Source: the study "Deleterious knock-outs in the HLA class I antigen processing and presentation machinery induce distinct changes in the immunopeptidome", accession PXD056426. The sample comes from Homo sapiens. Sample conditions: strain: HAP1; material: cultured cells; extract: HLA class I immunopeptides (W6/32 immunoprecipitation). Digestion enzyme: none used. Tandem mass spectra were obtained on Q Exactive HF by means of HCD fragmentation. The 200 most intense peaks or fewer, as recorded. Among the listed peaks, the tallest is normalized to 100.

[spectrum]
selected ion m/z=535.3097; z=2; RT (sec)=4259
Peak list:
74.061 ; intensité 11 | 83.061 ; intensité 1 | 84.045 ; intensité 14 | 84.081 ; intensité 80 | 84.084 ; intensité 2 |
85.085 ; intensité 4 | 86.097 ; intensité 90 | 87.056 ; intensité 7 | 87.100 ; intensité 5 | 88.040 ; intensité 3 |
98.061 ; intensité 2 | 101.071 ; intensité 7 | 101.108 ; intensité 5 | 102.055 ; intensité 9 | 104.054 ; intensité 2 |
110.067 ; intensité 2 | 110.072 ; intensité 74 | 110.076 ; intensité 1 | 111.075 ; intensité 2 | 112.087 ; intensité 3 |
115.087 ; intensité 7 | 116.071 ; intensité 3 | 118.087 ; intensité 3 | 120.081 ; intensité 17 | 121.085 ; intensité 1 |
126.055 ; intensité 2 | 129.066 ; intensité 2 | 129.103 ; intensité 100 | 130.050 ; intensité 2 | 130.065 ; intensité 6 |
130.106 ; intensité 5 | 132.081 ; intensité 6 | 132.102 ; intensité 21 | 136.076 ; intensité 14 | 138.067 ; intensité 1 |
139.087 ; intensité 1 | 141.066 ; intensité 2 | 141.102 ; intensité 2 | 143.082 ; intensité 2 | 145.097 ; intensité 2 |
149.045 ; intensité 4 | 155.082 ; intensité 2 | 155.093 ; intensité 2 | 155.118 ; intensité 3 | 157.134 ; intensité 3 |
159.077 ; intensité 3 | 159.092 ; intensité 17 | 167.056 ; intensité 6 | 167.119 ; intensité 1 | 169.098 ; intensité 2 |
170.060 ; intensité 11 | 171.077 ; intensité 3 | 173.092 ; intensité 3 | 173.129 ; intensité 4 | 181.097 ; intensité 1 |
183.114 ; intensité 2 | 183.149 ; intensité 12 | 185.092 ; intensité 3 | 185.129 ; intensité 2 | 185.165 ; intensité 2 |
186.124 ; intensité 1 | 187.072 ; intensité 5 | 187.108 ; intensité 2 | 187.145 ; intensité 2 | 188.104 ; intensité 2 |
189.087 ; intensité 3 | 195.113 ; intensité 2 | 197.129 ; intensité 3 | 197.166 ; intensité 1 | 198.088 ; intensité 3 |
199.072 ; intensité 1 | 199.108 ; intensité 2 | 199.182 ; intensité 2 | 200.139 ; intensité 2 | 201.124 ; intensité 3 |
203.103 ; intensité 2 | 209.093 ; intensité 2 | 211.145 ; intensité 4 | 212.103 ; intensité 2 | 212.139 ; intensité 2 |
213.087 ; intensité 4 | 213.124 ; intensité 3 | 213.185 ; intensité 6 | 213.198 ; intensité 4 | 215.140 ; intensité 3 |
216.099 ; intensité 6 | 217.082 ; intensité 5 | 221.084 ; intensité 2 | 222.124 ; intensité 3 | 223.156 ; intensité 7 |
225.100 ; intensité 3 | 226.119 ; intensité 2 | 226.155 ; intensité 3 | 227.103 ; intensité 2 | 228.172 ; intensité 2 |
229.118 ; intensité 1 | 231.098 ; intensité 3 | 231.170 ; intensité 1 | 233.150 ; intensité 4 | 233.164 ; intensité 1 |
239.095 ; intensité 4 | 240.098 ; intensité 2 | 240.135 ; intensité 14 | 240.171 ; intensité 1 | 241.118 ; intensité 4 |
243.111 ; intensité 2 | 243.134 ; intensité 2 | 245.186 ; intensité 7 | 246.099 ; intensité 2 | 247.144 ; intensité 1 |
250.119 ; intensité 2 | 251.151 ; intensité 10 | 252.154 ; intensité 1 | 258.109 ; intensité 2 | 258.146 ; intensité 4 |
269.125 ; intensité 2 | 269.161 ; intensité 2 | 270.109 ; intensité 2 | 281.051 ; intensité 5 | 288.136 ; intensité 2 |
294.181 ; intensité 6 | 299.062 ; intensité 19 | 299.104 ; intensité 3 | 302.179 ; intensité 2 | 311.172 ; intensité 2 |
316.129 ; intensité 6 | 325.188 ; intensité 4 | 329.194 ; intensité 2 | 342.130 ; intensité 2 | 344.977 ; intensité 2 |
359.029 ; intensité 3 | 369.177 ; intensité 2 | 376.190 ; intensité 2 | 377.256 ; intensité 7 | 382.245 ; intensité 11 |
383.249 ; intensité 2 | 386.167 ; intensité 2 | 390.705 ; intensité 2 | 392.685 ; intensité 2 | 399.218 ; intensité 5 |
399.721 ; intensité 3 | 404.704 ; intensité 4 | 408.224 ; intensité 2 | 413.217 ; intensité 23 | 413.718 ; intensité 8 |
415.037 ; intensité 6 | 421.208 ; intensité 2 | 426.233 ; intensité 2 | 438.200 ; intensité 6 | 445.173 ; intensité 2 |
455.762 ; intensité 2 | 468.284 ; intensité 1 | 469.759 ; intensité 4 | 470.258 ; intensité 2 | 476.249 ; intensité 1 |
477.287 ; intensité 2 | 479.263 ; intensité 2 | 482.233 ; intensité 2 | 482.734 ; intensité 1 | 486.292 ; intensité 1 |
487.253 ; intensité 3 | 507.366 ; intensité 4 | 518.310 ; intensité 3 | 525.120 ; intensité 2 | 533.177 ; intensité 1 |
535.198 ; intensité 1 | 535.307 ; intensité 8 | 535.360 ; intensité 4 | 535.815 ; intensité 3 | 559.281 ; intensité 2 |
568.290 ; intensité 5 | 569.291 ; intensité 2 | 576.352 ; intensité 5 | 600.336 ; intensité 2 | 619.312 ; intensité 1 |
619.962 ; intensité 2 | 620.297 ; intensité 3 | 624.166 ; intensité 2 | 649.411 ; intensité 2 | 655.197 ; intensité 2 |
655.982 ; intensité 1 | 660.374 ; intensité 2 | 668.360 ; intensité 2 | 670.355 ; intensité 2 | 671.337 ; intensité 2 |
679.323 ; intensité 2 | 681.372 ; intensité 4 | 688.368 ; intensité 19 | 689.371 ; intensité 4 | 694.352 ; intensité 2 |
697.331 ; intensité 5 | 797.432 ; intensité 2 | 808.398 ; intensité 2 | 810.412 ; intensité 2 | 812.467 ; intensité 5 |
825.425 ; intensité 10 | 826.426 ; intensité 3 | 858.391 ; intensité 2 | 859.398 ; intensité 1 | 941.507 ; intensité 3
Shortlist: {"KEYGPIHIL": "99%"}
Modified residues: none; Error: +7.5 ppm; Matched intensity: 43%; Bond coverage: 6 of 8; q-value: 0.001; From protein: Sorting nexin-7 (SNX7, Q9UNH6); Species: Homo sapiens; Precursor neutral mass: 1068.605 Da; Residues the ladder does not order: G4-I6
Interpreted peaks: immonium L/I at 86.097; immonium K-NH3 at 84.081; immonium H at 110.072; b7(2+) at 413.217; y1 at 132.102; b6 at 688.368; b2-H2O at 240.135; immonium E-H2O at 84.045; immonium Y at 136.076; y3 at 382.245; b7 at 825.425; immonium E at 102.055; parent(2+) at 535.307; b7(2+) iso1 at 413.718; y2 at 245.186; immonium L/I iso1 at 87.100; y7 at 812.467; a1 at 101.108; b6 iso1 at 689.371; b7-NH3(2+) at 404.704; immonium K-NH3 iso1 at 85.085; b2-NH3 at 241.118; b8(2+) at 469.759; b2 at 258.146; b7 iso1 at 826.426; y8 at 941.507; a7 at 797.432; b6-NH3 at 671.337; b3 at 421.208; b8(2+) iso1 at 470.258; a6 at 660.374; y6 at 649.411; b6-H2O at 670.355; immonium H iso1 at 111.075; y3 iso1 at 383.249; b7-NH3 at 808.398